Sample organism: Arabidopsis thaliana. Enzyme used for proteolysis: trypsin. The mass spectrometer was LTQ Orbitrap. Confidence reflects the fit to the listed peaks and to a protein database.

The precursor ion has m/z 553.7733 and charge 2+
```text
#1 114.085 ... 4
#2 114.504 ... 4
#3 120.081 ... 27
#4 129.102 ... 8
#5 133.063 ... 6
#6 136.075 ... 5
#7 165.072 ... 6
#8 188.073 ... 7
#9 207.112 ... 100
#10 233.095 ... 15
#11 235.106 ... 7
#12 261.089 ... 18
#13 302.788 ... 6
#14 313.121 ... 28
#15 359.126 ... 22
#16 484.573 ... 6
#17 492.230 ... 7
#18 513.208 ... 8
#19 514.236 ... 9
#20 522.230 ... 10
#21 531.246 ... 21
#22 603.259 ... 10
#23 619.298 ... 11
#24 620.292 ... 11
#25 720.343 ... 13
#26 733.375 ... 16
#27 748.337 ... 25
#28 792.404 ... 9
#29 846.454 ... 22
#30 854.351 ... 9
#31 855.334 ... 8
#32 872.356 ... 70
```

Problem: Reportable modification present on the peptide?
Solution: No reportable modification.

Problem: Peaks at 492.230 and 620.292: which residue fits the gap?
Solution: Difference 128.062, in line with glutamine (Q) (residue mass 128.059).

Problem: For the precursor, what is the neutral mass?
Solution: The value is 1105.532 Da, the product of (m/z − 1.00728) and 2.

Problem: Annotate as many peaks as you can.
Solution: {"846.454": "y7", "261.089": "b2", "733.375": "y6", "233.095": "a2", "620.292": "y5", "603.259": "y5-17", "129.102": "y1-18", "492.230": "y4"}

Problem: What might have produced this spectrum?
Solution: MELLQSEEK [confident, 99%]

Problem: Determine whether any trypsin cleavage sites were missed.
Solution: No.

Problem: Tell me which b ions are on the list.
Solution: b2.

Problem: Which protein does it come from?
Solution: Nucleolar complex-associated protein 3 (NOC3, F4IDJ0), residues 799 to 807.